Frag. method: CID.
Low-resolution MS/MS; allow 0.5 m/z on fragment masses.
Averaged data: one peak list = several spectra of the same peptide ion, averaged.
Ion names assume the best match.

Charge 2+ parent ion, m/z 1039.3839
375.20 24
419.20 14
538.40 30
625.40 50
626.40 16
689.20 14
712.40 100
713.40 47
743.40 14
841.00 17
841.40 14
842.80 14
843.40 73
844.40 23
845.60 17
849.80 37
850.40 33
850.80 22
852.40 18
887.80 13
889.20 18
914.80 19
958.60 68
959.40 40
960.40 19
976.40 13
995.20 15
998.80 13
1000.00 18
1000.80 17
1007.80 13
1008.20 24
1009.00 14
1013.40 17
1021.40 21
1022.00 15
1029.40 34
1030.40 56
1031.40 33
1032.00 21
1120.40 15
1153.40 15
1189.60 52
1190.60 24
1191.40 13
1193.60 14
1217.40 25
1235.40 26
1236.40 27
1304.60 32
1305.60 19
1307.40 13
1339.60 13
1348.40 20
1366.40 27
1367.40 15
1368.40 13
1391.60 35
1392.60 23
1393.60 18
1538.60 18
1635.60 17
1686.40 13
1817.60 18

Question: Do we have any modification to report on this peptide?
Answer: Yes, it has carbamidomethylation on C4, oxidation on M5 and carbamidomethylation on C8.

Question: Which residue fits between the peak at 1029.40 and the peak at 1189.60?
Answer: Observed 160.20, residue mass 160.03, matched to cysteine (C) with carbamidomethylation.

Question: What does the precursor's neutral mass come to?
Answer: The calculation (m/z − 1.00728) × 2 returns 2076.753 Da.

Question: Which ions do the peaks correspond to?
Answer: 375.20: y3 +LSR, 538.40: y4 +Y, 625.40: y5 +S, 712.40: y6 +S, 843.40: y7 +M, 958.60: y8 +D, 1029.40: y9 +A, 1189.60: y10 +C[Carbamidomethyl], 1304.60: y11 +D, 1391.60: y12 +S, 1538.60: y13 +M[Oxidation], 849.80: y14++ +C[Carbamidomethyl], 889.20: b7, 1120.40: b9 +C[Carbamidomethyl]A, 1235.40: b10 +D, 1366.40: b11 +M, 841.00: y14-H2O++, 1217.40: b10-H2O, 1348.40: b11-H2O, 1030.40: precursor-H2O++, 626.40: y5 M+1, 713.40: y6 M+1, 844.40: y7 M+1, 959.40: y8 M+1, 1190.60: y10 M+1, 1305.60: y11 M+1, 1367.40: b11 M+1, 1392.60: y12 M+1

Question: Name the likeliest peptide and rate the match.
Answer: SYEC[Carbamidomethyl]M[Oxidation]SDC[Carbamidomethyl]ADMSSYLSR
Reliability: 0.99
Alternative assignments: -

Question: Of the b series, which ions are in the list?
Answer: b7, b9, b10 and b11.

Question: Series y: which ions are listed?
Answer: y3, y4, y5, y6, y7, y8, y9, y10, y11, y12, y13 and y14.

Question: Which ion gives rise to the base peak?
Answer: Ion y6 is the peak at m/z 712.40: the last 6 residues (SSYLSR), charge 1+.

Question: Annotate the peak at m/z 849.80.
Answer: The ion observed at m/z 849.80 is y14++. It represents the last 14 residues (CMSDCADMSSYLSR), charge 2+.